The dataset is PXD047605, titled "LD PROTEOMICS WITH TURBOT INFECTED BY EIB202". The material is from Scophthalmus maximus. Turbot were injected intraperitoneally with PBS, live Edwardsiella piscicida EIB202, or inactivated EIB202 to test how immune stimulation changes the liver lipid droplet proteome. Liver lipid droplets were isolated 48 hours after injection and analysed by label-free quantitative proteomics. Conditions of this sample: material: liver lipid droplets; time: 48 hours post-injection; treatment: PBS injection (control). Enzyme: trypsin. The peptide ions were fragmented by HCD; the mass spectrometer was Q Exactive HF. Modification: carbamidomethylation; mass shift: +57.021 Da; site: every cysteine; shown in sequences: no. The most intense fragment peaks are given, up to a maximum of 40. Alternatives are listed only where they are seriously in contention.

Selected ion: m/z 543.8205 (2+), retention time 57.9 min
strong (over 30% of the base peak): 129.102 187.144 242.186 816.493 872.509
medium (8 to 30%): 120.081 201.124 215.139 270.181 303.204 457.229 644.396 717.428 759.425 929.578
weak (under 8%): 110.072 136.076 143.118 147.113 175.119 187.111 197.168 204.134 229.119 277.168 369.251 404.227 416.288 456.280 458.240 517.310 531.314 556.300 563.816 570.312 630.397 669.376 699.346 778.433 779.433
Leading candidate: TILDLDIVGK
How sure: probable, 90%
Precursor error: -6.2 ppm
Bond coverage: 8 of 9
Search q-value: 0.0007
Residues the ladder does not order: T1-I2
Peak labels:
mz,ion
129.102,y1-H2O
147.113,y1
187.144,a2
201.124,internal-LD-CO
204.134,y2
215.139,b2
229.119,internal-LD
270.181,internal-IVG
303.204,y3
416.288,y4
457.229,internal-LDLD
531.314,y5
644.396,y6
759.425,y7
872.509,y8